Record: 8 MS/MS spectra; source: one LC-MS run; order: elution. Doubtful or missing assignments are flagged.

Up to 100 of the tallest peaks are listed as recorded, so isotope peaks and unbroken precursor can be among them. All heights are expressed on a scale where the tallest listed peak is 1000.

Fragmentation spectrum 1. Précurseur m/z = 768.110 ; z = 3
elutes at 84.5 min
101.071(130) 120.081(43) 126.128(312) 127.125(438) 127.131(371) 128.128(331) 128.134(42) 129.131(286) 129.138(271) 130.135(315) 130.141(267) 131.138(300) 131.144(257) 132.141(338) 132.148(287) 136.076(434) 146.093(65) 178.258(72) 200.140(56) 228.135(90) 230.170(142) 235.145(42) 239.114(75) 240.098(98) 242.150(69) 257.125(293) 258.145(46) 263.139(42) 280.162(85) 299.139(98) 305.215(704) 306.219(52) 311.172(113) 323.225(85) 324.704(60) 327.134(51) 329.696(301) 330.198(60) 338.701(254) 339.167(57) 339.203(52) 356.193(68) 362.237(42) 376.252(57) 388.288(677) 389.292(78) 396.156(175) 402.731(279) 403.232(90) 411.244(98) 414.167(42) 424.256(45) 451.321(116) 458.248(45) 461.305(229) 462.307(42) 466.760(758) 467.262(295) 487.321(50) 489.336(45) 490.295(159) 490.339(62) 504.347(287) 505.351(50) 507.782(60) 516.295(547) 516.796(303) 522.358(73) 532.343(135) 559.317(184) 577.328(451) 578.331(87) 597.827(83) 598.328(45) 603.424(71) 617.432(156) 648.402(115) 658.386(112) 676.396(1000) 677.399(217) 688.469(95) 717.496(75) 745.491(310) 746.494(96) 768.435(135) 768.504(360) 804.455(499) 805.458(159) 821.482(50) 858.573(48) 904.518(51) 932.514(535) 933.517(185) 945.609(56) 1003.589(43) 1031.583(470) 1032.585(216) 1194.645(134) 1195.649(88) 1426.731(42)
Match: none found

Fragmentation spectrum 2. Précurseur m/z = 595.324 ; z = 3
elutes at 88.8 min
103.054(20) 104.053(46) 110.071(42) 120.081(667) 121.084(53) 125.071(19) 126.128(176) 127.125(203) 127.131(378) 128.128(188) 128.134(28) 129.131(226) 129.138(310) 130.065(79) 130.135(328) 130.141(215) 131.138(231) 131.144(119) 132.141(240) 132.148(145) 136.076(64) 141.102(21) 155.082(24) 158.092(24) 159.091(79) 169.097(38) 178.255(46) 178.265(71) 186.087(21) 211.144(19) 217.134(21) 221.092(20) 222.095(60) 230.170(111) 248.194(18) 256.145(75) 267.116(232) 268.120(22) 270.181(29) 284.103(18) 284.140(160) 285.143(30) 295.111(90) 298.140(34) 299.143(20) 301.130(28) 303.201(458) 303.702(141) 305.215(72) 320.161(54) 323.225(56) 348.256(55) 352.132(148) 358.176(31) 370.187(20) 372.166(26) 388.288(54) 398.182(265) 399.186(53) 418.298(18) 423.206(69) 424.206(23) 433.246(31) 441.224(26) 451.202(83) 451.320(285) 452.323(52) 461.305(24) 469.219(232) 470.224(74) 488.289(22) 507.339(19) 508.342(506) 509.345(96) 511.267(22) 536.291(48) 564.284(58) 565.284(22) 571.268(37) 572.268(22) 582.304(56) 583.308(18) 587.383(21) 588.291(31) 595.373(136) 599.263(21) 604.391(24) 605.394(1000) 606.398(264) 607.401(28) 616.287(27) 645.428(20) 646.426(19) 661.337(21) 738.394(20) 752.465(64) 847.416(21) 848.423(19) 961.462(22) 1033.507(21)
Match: MYGVLPWNAFPGK[+304.2071] - confident, 99%
Protein match: Myelin proteolipid protein (Plp1, P60202); Location: 206-218; Species: Mus musculus
Labelled peaks: 605.394 -> y3, 120.081 -> immonium F, 508.342 -> y2, 303.201 -> y3++, 127.131 -> reporter ion, 130.135 -> reporter ion, 129.138 -> reporter ion, 451.320 -> y1, 398.182 -> int(PWN), 606.398 -> y3 isotope, 132.141 -> reporter ion, 267.116 -> a2, 469.219 -> int(PWNA), 131.138 -> reporter ion, 129.131 -> reporter ion, 130.141 -> reporter ion, 127.125 -> reporter ion, 128.128 -> reporter ion, 126.128 -> reporter ion, 284.140 -> int(PW), 352.132 -> b3, 132.148 -> reporter ion, 303.702 -> y3++ isotope, 131.144 -> reporter ion, 509.345 -> y2 isotope, 295.111 -> b2, 451.202 -> b4, 159.091 -> immonium W, 256.145 -> int(PW-CO), 470.224 -> int(PWNA) isotope, 305.215 -> intact tag, 423.206 -> a4, 136.076 -> immonium Y, 752.465 -> y4, 564.284 -> b5, 320.161 -> int(YGV), 121.084 -> immonium F isotope, 399.186 -> int(PWN) isotope, 452.323 -> y1 isotope, 536.291 -> a5, 104.053 -> immonium M, 433.246 -> int(YGVL), 285.143 -> int(PW) isotope, 270.181 -> int(GVL), 607.401 -> y3 2nd isotope, 301.130 -> int(WN), 128.134 -> reporter ion, 616.287 -> int(PWNAF), 372.166 -> int(WNA), 158.092 -> int(NA-CO), 155.082 -> int(PG), 424.206 -> a4 isotope, 961.462 -> b8, 268.120 -> a2 isotope, 565.284 -> b5 isotope, 511.267 -> int(LPWN), 847.416 -> b7, 661.337 -> b6, 587.383 -> y3-H2O, 186.087 -> int(NA), 221.092 -> int(YG), 211.144 -> int(LP), 848.423 -> b7 isotope

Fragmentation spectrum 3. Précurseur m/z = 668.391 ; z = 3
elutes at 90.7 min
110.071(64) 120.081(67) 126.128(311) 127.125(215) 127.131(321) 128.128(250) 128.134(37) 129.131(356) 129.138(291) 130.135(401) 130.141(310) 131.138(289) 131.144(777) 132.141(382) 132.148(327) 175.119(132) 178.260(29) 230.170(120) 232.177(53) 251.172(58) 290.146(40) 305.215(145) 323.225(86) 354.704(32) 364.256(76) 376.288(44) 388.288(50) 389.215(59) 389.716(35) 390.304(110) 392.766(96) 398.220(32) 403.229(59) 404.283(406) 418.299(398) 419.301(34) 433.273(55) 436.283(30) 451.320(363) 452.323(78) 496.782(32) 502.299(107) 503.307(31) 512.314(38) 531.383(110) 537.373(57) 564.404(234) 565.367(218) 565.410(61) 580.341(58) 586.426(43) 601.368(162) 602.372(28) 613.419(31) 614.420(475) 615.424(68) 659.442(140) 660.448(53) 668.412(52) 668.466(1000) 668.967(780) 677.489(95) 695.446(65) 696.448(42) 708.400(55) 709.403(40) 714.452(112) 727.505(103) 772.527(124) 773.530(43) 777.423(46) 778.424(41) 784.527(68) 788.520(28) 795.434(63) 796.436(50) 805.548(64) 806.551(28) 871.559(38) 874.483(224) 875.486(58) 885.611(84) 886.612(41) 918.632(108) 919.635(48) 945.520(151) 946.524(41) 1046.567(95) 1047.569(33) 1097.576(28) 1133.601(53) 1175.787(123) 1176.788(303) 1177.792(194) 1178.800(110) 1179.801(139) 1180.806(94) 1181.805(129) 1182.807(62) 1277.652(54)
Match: [+304.2071]-GAFQSLTGLQMLK[+304.2071] via the M+1 peak - probable, 90%
Protein match: Carboxypeptidase N subunit 2 (Cpn2, Q9DBB9); Location: 187-199; Species: Mus musculus
Labelled peaks: 131.144 -> reporter ion, 130.135 -> reporter ion, 132.141 -> reporter ion, 451.320 -> y1, 129.131 -> reporter ion, 132.148 -> reporter ion, 127.131 -> reporter ion, 126.128 -> reporter ion, 130.141 -> reporter ion, 129.138 -> reporter ion, 131.138 -> reporter ion, 128.128 -> reporter ion, 564.404 -> y2, 127.125 -> reporter ion, 305.215 -> intact tag, 452.323 -> y1 isotope, 120.081 -> immonium F, 695.446 -> y3, 795.434 -> b5, 565.410 -> y2 isotope, 580.341 -> b3, 708.400 -> b4, 433.273 -> b2, 796.436 -> b5 isotope, 777.423 -> b5-H2O, 696.448 -> y3 isotope, 778.424 -> b5-H2O isotope, 709.403 -> b4 isotope, 128.134 -> reporter ion

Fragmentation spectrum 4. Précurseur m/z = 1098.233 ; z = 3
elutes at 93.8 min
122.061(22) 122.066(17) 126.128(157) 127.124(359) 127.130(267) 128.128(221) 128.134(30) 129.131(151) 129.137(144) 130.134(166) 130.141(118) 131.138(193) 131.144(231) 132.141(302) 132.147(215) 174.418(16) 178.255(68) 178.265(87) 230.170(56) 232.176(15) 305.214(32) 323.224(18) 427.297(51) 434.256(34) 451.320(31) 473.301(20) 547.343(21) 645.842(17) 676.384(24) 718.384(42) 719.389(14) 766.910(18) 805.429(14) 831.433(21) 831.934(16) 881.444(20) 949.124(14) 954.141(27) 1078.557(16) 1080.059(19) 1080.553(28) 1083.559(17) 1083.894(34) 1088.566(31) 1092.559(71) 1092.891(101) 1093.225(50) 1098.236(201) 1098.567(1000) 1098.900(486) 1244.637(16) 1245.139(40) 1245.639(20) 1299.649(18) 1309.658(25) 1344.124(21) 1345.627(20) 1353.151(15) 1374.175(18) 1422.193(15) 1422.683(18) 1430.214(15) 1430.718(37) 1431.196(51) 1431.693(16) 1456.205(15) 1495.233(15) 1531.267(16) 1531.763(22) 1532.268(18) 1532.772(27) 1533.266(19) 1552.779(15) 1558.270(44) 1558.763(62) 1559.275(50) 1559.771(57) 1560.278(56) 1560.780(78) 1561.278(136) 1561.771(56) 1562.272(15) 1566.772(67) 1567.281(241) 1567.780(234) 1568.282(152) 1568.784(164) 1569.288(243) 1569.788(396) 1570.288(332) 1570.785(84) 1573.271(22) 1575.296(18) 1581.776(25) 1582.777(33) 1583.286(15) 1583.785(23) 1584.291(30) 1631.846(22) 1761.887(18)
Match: [+304.2071]-ELEEISERLEEAGGATSVQIEMNK[+304.2071], carrying a sodium ion in place of a proton (+21.982 Da) at an undetermined site - probable, 90%
Labelled peaks: 127.124 -> reporter ion, 132.141 -> reporter ion, 127.130 -> reporter ion, 131.144 -> reporter ion, 128.128 -> reporter ion, 132.147 -> reporter ion, 1098.236 -> p+++, 131.138 -> reporter ion, 130.134 -> reporter ion, 126.128 -> reporter ion, 129.131 -> reporter ion, 129.137 -> reporter ion, 130.141 -> reporter ion, 1092.891 -> p-NH3+++ isotope, 1092.559 -> p-NH3+++, 1093.225 -> p-NH3+++ 2nd isotope, 1245.139 -> y20++ isotope, 1430.718 -> y23++ isotope, 434.256 -> b1, 305.214 -> intact tag, 1088.566 -> y6, 451.320 -> y1, 128.134 -> reporter ion, 1080.553 -> y17++ isotope, 676.384 -> b3, 1631.846 -> y13, 547.343 -> b2, 831.433 -> b11++, 1245.639 -> y20++ 2nd isotope, 1080.059 -> y17++, 766.910 -> b10++, 645.842 -> b8++, 831.934 -> b11++ isotope, 1244.637 -> y20++, 1430.214 -> y23++, 805.429 -> b4

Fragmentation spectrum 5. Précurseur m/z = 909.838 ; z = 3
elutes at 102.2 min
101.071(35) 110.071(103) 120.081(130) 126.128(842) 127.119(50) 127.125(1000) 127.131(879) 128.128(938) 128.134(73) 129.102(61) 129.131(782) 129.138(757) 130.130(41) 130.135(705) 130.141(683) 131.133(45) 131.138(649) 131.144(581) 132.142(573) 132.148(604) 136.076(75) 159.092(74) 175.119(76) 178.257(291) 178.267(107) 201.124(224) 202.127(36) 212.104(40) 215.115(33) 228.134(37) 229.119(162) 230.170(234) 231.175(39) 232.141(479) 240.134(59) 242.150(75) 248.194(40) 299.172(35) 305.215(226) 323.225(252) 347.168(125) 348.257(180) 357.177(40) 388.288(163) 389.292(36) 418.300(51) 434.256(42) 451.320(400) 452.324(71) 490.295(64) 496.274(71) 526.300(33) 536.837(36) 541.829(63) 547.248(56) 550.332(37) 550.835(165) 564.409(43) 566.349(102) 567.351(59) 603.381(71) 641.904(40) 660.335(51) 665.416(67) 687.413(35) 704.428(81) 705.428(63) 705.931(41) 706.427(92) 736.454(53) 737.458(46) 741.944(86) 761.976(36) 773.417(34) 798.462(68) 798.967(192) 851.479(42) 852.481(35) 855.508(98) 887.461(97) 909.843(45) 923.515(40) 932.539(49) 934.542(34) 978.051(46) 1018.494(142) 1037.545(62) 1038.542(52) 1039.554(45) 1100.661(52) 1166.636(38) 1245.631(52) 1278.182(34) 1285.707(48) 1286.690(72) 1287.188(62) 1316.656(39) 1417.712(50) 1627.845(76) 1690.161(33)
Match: [+304.2071]-EK[+304.2071]FSPLTANLMNLLAEN[+0.9840]GR - confident, 99%
Protein match: ATP synthase peripheral stalk subunit OSCP, mitochondrial (Atp5po, Q9DB20); Location: 99-117; Species: Mus musculus
Labelled peaks: 127.125 -> reporter ion, 128.128 -> reporter ion, 127.131 -> reporter ion, 126.128 -> reporter ion, 129.131 -> reporter ion, 129.138 -> reporter ion, 130.135 -> reporter ion, 130.141 -> reporter ion, 131.138 -> reporter ion, 132.148 -> reporter ion, 131.144 -> reporter ion, 132.142 -> reporter ion, 232.141 -> y2, 305.215 -> intact tag, 798.967 -> b9++, 550.835 -> b4++, 1018.494 -> y9, 120.081 -> immonium F, 347.168 -> y3, 855.508 -> b10++, 887.461 -> y8, 706.427 -> b7++, 741.944 -> b8++, 1627.845 -> y15, 175.119 -> y1, 128.134 -> reporter ion, 541.829 -> b4-H2O++, 547.248 -> y5, 1100.661 -> b4, 1245.631 -> y11, 660.335 -> y6, 1417.712 -> y13, 127.119 -> reporter ion, 978.051 -> b12++, 909.843 -> p+++, 131.133 -> reporter ion, 434.256 -> b1, 130.130 -> reporter ion, 1316.656 -> y12, 299.172 -> int(ANL), 773.417 -> y7, 215.115 -> y2-NH3

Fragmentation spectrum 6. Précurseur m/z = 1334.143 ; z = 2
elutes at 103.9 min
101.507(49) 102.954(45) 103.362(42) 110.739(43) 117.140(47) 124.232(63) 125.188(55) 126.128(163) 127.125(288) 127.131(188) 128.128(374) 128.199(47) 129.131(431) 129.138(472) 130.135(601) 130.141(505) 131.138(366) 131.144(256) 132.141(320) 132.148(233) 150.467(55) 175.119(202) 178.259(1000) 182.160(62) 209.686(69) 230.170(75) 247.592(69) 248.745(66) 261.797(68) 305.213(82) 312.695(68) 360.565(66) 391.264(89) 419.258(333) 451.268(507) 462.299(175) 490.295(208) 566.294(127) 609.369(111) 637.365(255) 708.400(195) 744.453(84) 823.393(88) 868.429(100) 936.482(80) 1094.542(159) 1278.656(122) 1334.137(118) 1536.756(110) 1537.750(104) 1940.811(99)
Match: [+304.2071]-NAFAC[+57.0215]FDEEAIGTIQEDYLR via the M+1 peak - confident, 99%
Labelled peaks: 130.135 -> reporter ion, 451.268 -> y3, 130.141 -> reporter ion, 129.138 -> reporter ion, 129.131 -> reporter ion, 128.128 -> reporter ion, 131.138 -> reporter ion, 419.258 -> b1, 132.141 -> reporter ion, 127.125 -> reporter ion, 131.144 -> reporter ion, 637.365 -> b3, 132.148 -> reporter ion, 490.295 -> b2, 175.119 -> y1, 708.400 -> b4, 127.131 -> reporter ion, 462.299 -> a2, 126.128 -> reporter ion, 1094.542 -> y9, 566.294 -> y4, 609.369 -> a3, 1536.756 -> y13, 1537.750 -> y13 isotope, 868.429 -> b5, 391.264 -> a1, 823.393 -> y6, 305.213 -> intact tag, 936.482 -> y7

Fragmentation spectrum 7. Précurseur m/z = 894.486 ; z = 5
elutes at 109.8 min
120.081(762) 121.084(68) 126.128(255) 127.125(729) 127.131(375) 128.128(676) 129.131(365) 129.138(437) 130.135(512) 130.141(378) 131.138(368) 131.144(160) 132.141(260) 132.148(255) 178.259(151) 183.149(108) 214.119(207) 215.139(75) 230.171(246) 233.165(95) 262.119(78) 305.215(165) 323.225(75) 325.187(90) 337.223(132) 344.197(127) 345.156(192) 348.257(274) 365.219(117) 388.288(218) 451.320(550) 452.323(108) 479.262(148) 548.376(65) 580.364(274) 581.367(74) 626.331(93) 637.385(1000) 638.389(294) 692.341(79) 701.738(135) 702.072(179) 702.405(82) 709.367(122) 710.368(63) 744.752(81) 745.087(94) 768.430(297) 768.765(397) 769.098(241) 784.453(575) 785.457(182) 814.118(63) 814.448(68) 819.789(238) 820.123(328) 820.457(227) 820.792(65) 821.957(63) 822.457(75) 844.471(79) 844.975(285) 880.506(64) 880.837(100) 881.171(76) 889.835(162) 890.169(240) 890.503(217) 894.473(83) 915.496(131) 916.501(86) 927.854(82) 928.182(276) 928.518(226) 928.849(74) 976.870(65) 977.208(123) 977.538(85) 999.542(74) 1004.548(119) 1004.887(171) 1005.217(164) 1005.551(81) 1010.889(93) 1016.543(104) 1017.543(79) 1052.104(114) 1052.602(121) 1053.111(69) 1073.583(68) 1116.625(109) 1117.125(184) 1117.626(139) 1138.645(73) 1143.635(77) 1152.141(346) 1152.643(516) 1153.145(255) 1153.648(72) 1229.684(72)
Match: VNVK[+304.2071]NEEIDEMIK[+304.2071]EAP[+15.9949]GPINFTVFLTMFGEK[+304.2071] - possible, 50%; else VNVK[+304.2071]NEEIDEM[+15.9949]IK[+304.2071]EAPGPINFTVFLTMFGEK[+304.2071] - unlikely, 35%
Protein match: Myosin regulatory light chain 2, ventricular/cardiac muscle isoform (Myl2, P51667); Location: 59-89; Species: Mus musculus
Labelled peaks for the leading candidate: 637.385 -> y3, 120.081 -> immonium F, 127.125 -> reporter ion, 128.128 -> reporter ion, 784.453 -> y4, 451.320 -> y1, 130.135 -> reporter ion, 129.138 -> reporter ion, 130.141 -> reporter ion, 127.131 -> reporter ion, 131.138 -> reporter ion, 129.131 -> reporter ion, 638.389 -> y3 isotope, 580.364 -> y2, 132.141 -> reporter ion, 132.148 -> reporter ion, 126.128 -> reporter ion, 214.119 -> b2, 785.457 -> y4 isotope, 305.215 -> intact tag, 131.144 -> reporter ion, 915.496 -> y5, 452.323 -> y1 isotope, 1016.543 -> y6, 325.187 -> int(PIN), 916.501 -> y5 isotope, 1017.543 -> y6 isotope, 581.367 -> y2 isotope, 121.084 -> immonium F isotope

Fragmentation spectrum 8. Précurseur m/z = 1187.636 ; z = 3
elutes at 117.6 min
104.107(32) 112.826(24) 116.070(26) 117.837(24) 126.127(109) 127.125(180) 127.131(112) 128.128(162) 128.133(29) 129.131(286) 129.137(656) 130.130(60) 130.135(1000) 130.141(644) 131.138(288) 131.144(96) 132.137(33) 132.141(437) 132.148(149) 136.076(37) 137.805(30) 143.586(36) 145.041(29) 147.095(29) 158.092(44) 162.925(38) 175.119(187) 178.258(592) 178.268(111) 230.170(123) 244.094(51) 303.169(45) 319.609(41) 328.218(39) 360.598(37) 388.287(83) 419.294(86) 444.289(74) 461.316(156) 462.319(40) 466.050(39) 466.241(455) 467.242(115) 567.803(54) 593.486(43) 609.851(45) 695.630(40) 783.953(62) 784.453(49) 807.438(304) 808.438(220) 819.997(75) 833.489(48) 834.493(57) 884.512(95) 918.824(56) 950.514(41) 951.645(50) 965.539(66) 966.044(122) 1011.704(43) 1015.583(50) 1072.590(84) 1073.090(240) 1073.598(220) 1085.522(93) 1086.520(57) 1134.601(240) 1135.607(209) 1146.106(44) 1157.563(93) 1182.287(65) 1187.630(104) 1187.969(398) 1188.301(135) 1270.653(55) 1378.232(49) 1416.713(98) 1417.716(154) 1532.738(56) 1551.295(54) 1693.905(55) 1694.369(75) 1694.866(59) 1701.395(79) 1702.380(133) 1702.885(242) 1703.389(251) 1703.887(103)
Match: [+304.2071]-RPWFAGDK[+304.2071]VTYVDFLAYDILDQYR via the M+1 peak - probable, 90%
Labelled peaks: 130.135 -> reporter ion, 129.137 -> reporter ion, 130.141 -> reporter ion, 466.241 -> y3, 132.141 -> reporter ion, 807.438 -> y6, 131.138 -> reporter ion, 129.131 -> reporter ion, 1134.601 -> b7, 1073.090 -> b13++ isotope, 808.438 -> y6 isotope, 1073.598 -> b13++ 2nd isotope, 1135.607 -> b7 isotope, 175.119 -> y1, 127.125 -> reporter ion, 128.128 -> reporter ion, 461.316 -> b1, 1417.716 -> y11 isotope, 132.148 -> reporter ion, 966.044 -> b11++ isotope, 467.242 -> y3 isotope, 127.131 -> reporter ion, 126.127 -> reporter ion, 1416.713 -> y11, 131.144 -> reporter ion, 1085.522 -> y8, 1072.590 -> b13++, 965.539 -> b11++, 783.953 -> b8++, 130.130 -> reporter ion, 1086.520 -> y8 isotope, 567.803 -> b7++, 244.094 -> int(AGD), 784.453 -> b8++ isotope, 833.489 -> b9++, 158.092 -> y1-NH3, 462.319 -> b1 isotope, 136.076 -> immonium Y, 132.137 -> reporter ion, 128.133 -> reporter ion

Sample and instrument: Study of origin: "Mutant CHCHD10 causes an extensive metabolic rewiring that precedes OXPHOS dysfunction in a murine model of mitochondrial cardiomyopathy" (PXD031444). Taxon: Mus musculus. Sample details: material: heart. Protease for the digest: trypsin. Spectra were acquired by HCD fragmentation; the instrument was Orbitrap Fusion Lumos.